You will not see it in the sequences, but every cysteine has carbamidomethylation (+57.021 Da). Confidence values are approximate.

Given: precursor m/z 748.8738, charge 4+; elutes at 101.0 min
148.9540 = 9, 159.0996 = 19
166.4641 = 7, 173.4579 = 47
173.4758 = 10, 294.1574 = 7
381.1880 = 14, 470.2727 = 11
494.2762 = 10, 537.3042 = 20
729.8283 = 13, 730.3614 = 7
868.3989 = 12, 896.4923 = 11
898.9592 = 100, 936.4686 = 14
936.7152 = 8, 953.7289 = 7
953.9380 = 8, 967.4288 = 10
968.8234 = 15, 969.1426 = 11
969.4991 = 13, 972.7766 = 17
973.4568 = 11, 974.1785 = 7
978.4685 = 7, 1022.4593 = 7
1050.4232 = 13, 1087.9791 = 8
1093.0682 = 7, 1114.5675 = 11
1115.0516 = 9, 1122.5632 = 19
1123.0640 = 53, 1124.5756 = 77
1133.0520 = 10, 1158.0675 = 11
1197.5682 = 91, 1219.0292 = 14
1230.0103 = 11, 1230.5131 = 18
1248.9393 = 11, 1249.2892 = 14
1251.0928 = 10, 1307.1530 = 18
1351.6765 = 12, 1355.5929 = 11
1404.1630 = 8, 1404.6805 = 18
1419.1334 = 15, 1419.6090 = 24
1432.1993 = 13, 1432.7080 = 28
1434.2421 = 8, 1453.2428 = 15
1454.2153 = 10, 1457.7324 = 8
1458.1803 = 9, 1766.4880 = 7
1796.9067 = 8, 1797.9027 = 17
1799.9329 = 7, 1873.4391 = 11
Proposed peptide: GIQVSNNGPCLGSRKPNQPYEWISYK, probability 90%
Modified residues: only the fixed ones; Error: -0.0 ppm; Share of listed intensity explained: 30%; Order not fixed by the main ion series: G1-R14, K15-N17, Q18-Y20, E21-W22
Explained peaks: [(294.1574, "z2"), (381.1880, "z3"), (494.2762, "z4"), (898.9592, "c17²⁺"), (1093.0682, "c20²⁺"), (1197.5682, "z9"), (1307.1530, "c23²⁺"), (1432.1993, "c25²⁺"), (1432.7080, "c25²⁺ iso1"), (1457.7324, "c14"), (1796.9067, "c17"), (1797.9027, "c17 iso1")]

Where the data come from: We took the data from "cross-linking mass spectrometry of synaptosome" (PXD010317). Sample species: Mus musculus. enzyme=trypsin. Setup: LTQ Orbitrap Elite, ETD.